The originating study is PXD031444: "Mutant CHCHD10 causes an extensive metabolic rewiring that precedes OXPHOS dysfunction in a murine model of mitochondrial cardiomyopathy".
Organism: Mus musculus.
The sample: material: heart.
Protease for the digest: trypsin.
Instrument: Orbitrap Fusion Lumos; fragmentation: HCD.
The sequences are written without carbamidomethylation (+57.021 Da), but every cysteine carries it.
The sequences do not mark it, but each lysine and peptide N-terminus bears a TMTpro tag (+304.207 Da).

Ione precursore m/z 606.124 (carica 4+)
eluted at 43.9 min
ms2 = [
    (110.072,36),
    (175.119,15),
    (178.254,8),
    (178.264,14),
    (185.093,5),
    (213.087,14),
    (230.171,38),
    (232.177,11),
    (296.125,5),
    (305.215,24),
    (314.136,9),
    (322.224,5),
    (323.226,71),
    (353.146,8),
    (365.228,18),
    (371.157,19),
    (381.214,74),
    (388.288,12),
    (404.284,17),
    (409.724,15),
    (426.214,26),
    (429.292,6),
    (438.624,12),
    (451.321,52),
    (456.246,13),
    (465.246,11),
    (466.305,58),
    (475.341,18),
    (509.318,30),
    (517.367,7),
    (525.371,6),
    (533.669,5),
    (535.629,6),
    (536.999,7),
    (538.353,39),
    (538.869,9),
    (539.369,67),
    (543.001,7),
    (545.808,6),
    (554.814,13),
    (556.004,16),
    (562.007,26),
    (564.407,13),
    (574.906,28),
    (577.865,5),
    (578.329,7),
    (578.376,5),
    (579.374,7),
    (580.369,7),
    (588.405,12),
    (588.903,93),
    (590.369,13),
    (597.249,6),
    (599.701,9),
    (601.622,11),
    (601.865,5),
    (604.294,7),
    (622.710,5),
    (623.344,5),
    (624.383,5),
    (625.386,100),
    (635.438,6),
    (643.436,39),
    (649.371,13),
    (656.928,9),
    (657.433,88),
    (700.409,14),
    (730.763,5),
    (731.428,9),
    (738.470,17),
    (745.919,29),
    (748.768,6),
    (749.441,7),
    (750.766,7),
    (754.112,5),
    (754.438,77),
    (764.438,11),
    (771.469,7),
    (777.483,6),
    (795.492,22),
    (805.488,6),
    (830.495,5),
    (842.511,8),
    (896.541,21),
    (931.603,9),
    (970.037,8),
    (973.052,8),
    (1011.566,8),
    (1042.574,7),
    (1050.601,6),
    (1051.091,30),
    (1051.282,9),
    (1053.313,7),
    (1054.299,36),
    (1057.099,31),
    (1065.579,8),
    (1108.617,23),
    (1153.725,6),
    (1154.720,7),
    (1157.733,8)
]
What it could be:
* VLKQVHPDTGISSK, 0.99
Mods: only the fixed ones | Calculated mass: 2420.4573 Da | Matched intensity: 45% | Backbone bonds with an ion: 13 of 13 | Precursor neutral mass: 2420.467 Da | Order not fixed by the main ion series: none
Peaks accounted for: imm(H) = 110.072, internal PD-CO = 185.093, internal PD = 213.087, internal PDT-H2O = 296.125, cleaved tag = 305.215, internal PDT = 314.136, internal PDTG = 371.157, b1 = 404.284, b6+++ = 438.624, y1 = 451.321, b3++ = 475.341, b8+++ = 509.318, b2 = 517.367, y2 = 538.353, b4++ = 539.369, b9+++ = 543.001, y8-H2O++ = 545.808, y8++ = 554.814, b10+++ = 562.007, b5++ = 588.903, b11+++ = 599.701, prec-H2O++++ = 601.622, prec-NH3++++ = 601.865, y9++ = 623.344, y3 = 625.386, b6++ = 657.433, y4 = 738.470, y5-H2O = 777.483, y5 = 795.492, b9-NH3++ = 805.488, b10++ = 842.511, y6 = 896.541, y7 = 1011.566, y8 = 1108.617